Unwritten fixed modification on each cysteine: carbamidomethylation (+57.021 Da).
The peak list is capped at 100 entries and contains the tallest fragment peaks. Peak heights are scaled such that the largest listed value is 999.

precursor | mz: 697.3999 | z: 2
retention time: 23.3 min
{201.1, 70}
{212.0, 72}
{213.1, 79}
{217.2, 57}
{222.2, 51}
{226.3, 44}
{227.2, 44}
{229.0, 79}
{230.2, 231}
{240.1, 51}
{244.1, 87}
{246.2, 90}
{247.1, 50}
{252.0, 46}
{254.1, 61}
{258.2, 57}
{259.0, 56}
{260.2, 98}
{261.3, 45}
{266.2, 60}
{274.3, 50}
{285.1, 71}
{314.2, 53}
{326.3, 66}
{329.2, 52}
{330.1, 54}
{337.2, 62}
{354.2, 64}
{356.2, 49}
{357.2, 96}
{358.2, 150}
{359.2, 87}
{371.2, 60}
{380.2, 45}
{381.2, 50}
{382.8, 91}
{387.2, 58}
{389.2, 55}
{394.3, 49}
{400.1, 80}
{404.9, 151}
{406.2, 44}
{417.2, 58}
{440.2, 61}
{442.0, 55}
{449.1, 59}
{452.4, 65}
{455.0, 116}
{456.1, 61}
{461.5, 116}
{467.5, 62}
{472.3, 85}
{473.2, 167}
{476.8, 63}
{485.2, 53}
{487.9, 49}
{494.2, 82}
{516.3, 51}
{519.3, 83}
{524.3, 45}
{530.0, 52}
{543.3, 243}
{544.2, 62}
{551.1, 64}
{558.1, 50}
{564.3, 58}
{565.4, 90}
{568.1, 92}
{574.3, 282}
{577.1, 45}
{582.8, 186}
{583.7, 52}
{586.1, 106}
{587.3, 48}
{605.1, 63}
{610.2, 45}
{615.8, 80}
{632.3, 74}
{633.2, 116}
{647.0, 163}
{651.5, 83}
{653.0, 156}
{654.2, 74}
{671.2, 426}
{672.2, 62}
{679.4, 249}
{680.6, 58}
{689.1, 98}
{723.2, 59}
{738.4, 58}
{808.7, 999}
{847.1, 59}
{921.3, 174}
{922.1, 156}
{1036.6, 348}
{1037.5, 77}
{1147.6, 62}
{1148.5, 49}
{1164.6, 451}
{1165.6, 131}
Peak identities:
212.0	b2-H2O
213.1	b2-NH3
229.0	y2-NH3
230.2	b2
246.2	y2
330.1	a3
358.2	b3
404.9	y7^2
461.5	y8^2
472.3	y4
473.2	b4
543.3	y5
544.2	y5 iso1
568.1	b5-H2O
582.8	y10^2
586.1	b5
647.0	y11^2
671.2	y6
672.2	y6 iso1
723.2	b6
808.7	y7
921.3	y8
1036.6	y9
1037.5	y9 iso1
1147.6	y10-NH3
1164.6	y10
1165.6	y10 iso1
Potential peptides:
#1 TKQDIHQALLAR 0.99
PTMs: none
Molecular formula: C60H104N20O18
Calculated monoisotopic mass: 1392.7837 Da
Share of listed intensity explained: 49%
Bond coverage: 9 of 11
Source protein: Uric acid degradation bifunctional protein PucL (pucL, O32141)
Taxon: Bacillus subtilis
Residues the ladder does not order: A11-R12

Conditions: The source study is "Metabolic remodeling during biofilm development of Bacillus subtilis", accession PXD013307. The sample is from Bacillus subtilis subsp. subtilis NCIB 3610 = ATCC 6051 = DSM 10. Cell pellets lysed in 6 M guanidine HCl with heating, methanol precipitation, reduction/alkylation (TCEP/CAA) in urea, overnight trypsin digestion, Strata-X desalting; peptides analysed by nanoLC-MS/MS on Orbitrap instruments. The sample: strain: NCIB 3610; material: pellicle biofilm cells; time: 32 h. Protease for the digest: trypsin. The spectra were recorded with HCD fragmentation. Low-resolution MS/MS; allow 0.5 m/z on fragment masses.